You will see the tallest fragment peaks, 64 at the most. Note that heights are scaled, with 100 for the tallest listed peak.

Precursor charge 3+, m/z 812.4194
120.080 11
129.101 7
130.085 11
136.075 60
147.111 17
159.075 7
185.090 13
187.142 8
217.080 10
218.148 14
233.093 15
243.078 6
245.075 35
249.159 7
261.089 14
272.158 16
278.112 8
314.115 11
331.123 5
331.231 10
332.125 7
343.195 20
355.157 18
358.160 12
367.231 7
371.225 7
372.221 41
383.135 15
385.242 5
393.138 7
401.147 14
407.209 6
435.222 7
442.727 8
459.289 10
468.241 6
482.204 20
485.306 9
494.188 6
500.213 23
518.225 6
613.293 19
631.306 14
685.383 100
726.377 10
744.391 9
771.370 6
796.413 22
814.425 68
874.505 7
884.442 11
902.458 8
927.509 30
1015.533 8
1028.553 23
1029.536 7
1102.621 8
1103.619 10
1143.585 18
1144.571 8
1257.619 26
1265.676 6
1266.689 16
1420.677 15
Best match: EMASVLISALYNDTIEPEQLAK [99%]
Elemental formula: C107H175N25O37S
Theoretical neutral mass: 2434.2301 Da
Mass error: +2.6 ppm
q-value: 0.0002
Assignments: y(1)-H2O (129.101), y(1)-NH3 (130.085), imm. Y (136.075), y(1) (147.111), AS internal (159.075), DT internal (217.080), y(2) (218.148), a(2) (233.093), b(2)-H2O (243.078), b(2) (261.089), ISA internal (272.158), YN internal (278.112), b(3)-H2O (314.115), NDT internal (331.123), y(3) (331.231), b(3) (332.125), y(6)++ (343.195), PEQ internal (355.157), ASVL internal (371.225), LISA internal (385.242), YND internal (393.138), b(4)-H2O (401.147), SALY internal (435.222), y(4) (459.289), PEQL internal (468.241), YNDT internal (494.188), b(5)-H2O (500.213), b(5) (518.225), b(6)-H2O (613.293), b(6) (631.306), y(6) (685.383), b(7)-H2O (726.377), b(7) (744.391), y(7)-H2O (796.413), y(7) (814.425), b(9)-H2O (884.442), b(9) (902.458), y(8) (927.509), b(10) (1015.533), y(9) (1028.553), y(10) (1143.585), y(11) (1257.619), y(12) (1420.677)

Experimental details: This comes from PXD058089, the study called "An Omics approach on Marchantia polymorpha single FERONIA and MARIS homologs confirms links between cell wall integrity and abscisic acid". The analysed material came from Marchantia polymorpha. Digestion: trypsin. The spectra come from Q Exactive Plus, and fragmentation was by HCD.